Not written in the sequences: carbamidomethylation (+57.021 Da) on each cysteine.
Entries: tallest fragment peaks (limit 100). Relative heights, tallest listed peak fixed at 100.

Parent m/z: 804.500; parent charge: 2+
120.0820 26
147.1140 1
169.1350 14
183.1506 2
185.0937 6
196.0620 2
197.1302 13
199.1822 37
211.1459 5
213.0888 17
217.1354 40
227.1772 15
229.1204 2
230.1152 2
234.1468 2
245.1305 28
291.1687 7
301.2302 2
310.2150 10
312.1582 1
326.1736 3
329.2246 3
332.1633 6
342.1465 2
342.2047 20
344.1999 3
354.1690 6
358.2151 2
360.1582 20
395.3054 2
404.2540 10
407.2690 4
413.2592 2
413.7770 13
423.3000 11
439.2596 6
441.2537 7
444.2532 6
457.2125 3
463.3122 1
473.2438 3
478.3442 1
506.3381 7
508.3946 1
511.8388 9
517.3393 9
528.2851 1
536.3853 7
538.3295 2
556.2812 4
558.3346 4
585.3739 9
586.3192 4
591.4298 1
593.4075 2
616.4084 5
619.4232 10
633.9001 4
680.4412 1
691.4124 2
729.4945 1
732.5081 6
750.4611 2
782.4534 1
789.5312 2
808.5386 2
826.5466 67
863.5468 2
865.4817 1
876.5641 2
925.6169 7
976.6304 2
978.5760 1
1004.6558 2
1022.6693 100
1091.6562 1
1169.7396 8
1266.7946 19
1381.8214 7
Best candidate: LIDPFPVPLVIIGSK - 99%
Mods: none
Elemental formula: C79H130N16O19
Theoretical neutral mass: 1606.9698 Da
Share of listed intensity explained: 89%
Protein match: Cytoplasmic dynein 2 light intermediate chain 1 (DYNC2LI1, Q8TCX1)
Protein positions: 173-187
Species: Homo sapiens
Precursor neutral mass: 1606.985 Da
Stretches of unproven order: none
Labelled peaks:
ion	m/z
Imm-F	120.0820
y1	147.1140
internal-PV-CO	169.1350
internal-PL-CO	183.1506
internal-DP-CO	185.0937
internal-PV	197.1302
a2	199.1822
internal-PL	211.1459
internal-DP	213.0888
internal-PF-CO	217.1354
b2	227.1772
internal-ID	229.1204
y2	234.1468
internal-PF	245.1305
y3	291.1687
internal-VPL	310.2150
internal-IDP	326.1736
b3	342.2047
internal-FPV	344.1999
internal-DPF	360.1582
y4	404.2540
internal-PVPL	407.2690
y8++	413.7770
internal-PLVI	423.3000
b4	439.2596
internal-PFPV	441.2537
internal-DPFP	457.2125
y9++	463.3122
internal-IDPF	473.2438
internal-PVPLV	506.3381
y10++	511.8388
y5	517.3393
internal-PLVII	536.3853
y11++	585.3739
internal-PLVIIG	593.4075
y6	616.4084
internal-PVPLVI	619.4232
y12++	633.9001
y13++	691.4124
y7	729.4945
b7	782.4534
y8-H2O	808.5386
y8	826.5466
y9	925.6169
y10-H2O	1004.6558
y10	1022.6693
b10	1091.6562
y11	1169.7396
y12	1266.7946
y13	1381.8214

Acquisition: In terms of species, the sample is from Homo sapiens. Fragmentation mode: HCD.